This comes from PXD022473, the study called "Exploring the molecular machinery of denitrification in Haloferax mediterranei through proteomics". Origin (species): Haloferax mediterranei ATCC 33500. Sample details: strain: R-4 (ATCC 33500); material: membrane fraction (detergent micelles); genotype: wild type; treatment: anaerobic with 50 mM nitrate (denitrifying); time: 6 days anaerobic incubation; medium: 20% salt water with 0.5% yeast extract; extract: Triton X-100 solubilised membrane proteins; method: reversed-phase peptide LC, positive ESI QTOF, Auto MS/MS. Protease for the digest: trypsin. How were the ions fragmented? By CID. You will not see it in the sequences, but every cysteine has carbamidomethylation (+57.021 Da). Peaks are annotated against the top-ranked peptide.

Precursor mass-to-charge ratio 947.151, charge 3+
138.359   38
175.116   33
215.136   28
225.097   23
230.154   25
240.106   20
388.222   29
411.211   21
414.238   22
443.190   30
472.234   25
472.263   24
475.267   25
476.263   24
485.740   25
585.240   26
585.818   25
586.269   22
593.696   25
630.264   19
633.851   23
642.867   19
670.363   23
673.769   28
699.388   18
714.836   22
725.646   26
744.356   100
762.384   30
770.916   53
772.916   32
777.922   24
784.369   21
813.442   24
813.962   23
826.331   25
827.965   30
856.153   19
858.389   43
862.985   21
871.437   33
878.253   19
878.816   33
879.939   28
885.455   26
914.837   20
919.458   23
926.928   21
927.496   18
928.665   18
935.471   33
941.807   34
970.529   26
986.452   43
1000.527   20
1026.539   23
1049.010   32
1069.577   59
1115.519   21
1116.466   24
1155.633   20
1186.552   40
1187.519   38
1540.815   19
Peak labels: 175.116 = y(1) | 475.267 = y(4) | 744.356 = y(7) | 986.452 = y(9) | 1115.519 = y(10) | 1186.552 = y(11) | 935.471 = y(17) 2+ | 230.154 = b(2) | 871.437 = b(8) | 970.529 = b(9) | 1069.577 = b(10) | 585.818 = b(11) 2+ | 1540.815 = b(14) | 770.916 = b(14) 2+ | 862.985 = b(16) 2+ | 927.496 = b(17) 2+ | 633.851 = b(12)-NH3 2+ | 443.190 = int(AEQN)
Best candidate: TKIEQVGDVVTLEQLAEQNPDGSNVR, very likely, 90%
Monoisotopic mass: 2838.4359 Da
Intensity explained: 35%
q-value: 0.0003
From protein: Large ribosomal subunit protein eL18 (rpl18A, I3R8A5)
Taxon: Haloferax mediterranei
Observed mass: 2838.431 Da